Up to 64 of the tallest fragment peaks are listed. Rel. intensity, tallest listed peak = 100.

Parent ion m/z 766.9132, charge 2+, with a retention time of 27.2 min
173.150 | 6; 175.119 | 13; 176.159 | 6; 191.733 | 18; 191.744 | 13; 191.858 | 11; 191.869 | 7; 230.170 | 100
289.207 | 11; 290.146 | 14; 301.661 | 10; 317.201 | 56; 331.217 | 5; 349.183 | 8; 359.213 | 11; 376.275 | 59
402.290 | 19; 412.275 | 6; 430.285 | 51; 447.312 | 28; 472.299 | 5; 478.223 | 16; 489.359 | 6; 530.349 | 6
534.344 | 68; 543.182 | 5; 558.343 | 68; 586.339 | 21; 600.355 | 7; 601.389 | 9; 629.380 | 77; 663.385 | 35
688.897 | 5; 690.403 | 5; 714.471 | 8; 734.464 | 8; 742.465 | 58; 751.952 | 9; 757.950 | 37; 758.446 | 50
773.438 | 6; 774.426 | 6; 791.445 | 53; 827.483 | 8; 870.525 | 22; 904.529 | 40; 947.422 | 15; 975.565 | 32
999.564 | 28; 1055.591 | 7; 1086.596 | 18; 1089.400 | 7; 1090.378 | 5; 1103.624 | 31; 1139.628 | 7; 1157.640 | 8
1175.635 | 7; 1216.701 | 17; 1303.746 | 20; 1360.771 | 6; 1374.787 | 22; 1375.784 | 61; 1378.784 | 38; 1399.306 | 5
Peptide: [+229.1629]-EIQVQIDESSR, fairly high
Calculated mass: 1531.8045 Da
Mass error: +4.8 ppm
Explained intensity: 13%
Bonds covered: 7 of 10
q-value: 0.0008
Peak identities:
ion	m/z
y1	175.12
intact tag	230.17
a1	331.22
y3	349.18
b1	359.21
b2	472.30
y4	478.22
b3	600.36
b5	827.48
b7	1055.59
Apparently also in the isolation window: [+229.1629]-SIQAIQESAK[+229.1629] [z=2] - y1 376.28, b2 430.29, y2 447.31, y3 534.34, b3 558.34, b4 629.38, y4 663.39, b5 742.47, y5 791.45, b6 870.53, y6 904.53, y7 975.57, b7 999.56, b8 1086.60, y8 1103.62, b9 1157.64

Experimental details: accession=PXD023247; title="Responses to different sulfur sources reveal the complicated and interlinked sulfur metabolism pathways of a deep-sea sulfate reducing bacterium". Taxonomy: Oceanidesulfovibrio marinus. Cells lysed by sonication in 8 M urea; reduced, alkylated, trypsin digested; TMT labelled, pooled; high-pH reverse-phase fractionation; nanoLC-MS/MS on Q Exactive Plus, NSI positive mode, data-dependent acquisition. Sample conditions: run type: fraction series; strain: CS1; material: cells. The protease here was trypsin. Fragmentation by HCD; spectra measured on Q Exactive Plus.